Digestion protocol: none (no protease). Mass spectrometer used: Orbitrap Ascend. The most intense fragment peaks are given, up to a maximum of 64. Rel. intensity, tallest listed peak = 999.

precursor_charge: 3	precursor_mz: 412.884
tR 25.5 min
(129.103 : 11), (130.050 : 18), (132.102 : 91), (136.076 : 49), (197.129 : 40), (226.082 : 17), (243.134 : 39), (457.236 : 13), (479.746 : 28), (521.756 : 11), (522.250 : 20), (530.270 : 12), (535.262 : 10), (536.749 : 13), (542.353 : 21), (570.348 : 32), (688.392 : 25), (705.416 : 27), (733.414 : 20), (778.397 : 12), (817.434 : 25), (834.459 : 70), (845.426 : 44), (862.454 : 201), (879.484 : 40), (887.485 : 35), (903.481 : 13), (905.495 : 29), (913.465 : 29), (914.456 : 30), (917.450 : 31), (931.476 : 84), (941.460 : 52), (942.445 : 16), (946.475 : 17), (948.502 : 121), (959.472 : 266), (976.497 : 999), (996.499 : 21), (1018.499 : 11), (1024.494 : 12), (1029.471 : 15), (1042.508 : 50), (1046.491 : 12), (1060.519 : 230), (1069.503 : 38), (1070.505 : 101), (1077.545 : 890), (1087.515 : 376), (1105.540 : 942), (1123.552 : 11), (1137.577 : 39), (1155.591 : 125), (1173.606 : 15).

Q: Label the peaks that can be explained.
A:
y1 +L: 132.102
b4: 570.348
b5 +Y: 733.414
b6 +E: 862.454
b7 +N: 976.497
b8 +E: 1105.540
y2-H2O: 243.134
b6-NH3: 845.426
b7-NH3: 959.472
b7-H2O++: 479.746
a4: 542.353
a5: 705.416
a6: 834.459
a7: 948.502
a8: 1077.545
imm Y: 136.076

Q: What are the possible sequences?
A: {"RKREYENEL": "99%"}